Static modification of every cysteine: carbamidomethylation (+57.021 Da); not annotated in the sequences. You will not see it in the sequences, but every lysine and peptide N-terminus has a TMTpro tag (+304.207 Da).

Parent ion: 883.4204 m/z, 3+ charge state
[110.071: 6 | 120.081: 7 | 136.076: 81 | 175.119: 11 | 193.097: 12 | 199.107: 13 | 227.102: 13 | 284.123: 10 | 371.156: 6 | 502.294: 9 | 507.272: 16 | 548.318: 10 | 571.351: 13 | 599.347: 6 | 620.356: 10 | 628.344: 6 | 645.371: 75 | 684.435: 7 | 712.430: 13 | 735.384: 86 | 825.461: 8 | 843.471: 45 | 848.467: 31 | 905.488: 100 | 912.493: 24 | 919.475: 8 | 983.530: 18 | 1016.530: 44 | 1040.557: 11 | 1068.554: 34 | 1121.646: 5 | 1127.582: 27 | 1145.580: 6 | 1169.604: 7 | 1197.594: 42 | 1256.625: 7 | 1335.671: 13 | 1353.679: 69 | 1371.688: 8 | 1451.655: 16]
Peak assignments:
175.119	y1
548.318	y4
645.371	y5
843.471	y7
1451.655	y13
507.272	b2
620.356	b3
735.384	b4
848.467	b5
905.488	b6
1068.554	b7
1197.594	b8
628.344	y5-NH3
825.461	y7-H2O
912.493	y8-H3PO4
983.530	y9-H3PO4
1127.582	y11-H3PO4
1256.625	y12-H3PO4
1353.679	y13-H3PO4
1040.557	a7
1169.604	a8
199.107	PT internal
227.102	EP internal
284.123	PEG internal
371.156	PEGS internal
136.076	imm. Y
Sequence: SDLDLGYEPEGSAS(ph)PTPPYLR, probability 98%
Precursor mass error: +0.5 ppm | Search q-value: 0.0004 | Source protein: Axin-1 (Axin1, O70239) | Residues: 64-84 | Taxon: Rattus norvegicus | Neutral mass: 2647.239 Da | Order not shown by the fragments: S1-D2, P9-S14, P15-T16, P18-L20

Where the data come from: The sample originates from Rattus norvegicus. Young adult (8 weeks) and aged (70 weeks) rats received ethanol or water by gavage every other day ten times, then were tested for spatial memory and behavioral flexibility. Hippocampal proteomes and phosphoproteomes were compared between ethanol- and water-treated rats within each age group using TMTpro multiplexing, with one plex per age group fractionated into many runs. Experimental condition: material: hippocampus; time: young adult (8 weeks old at start); extract: phosphopeptide enrichment; tmt mix: ethanol gavage and water gavage rats; fraction: 10. The proteins were cleaved with trypsin. MS used: Q Exactive HF.